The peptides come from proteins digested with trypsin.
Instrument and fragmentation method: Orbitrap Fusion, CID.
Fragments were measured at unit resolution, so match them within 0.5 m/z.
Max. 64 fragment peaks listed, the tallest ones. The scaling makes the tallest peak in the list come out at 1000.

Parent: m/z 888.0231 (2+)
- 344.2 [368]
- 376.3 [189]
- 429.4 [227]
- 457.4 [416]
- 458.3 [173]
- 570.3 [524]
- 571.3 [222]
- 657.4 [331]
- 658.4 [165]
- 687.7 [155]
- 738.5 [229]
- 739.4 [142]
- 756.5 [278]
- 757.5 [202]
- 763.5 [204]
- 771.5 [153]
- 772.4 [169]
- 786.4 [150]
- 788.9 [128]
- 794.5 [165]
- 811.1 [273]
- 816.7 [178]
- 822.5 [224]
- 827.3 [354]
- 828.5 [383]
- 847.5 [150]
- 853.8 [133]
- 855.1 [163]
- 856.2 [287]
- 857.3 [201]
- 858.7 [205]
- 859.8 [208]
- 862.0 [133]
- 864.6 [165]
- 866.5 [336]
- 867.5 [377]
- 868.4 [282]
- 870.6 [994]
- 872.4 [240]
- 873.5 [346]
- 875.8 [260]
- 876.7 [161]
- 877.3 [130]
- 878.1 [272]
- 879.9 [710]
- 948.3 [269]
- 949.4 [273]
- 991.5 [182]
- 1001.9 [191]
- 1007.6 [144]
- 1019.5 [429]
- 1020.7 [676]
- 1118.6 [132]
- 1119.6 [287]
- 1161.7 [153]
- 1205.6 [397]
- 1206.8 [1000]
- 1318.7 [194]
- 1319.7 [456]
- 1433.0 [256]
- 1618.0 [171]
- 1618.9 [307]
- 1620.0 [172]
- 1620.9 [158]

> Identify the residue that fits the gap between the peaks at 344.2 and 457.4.
Gap of 113.2 observed, consistent with residue mass 113.1 for leucine or isoleucine (L/I).

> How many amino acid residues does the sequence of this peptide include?
14 residues long.

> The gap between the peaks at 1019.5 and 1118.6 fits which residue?
The spacing of 99.1 matches valine (V), whose residue mass is 99.1.

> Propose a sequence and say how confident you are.
(tmt)-NLLSVAYK(ac)NVVGAR (very strong)

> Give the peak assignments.
879.9 is prec-NH3++, 570.3 is b3+, 1019.5 is y9+, 457.4 is b2+, 1205.6 is y11+, 344.2 is b1+, 657.4 is b4+, 756.5 is b5+, 738.5 is b5-H2O+, 429.4 is a2+, 571.3 is b3+ iso1, 1318.7 is y12+, 458.3 is b2+ iso1, 658.4 is b4+ iso1, 1118.6 is y10+

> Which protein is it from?
14-3-3 protein eta (YWHAH, Q04917), residues 43 to 56 (shared; other genes: 3).

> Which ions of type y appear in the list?
y9, y10, y11 and y12.

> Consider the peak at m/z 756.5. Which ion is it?
Ion: b5+. m/z: 756.5. Corresponds to the first 5 residues (NLLSV), charge 1+.

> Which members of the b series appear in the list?
b1, b2, b3, b4 and b5.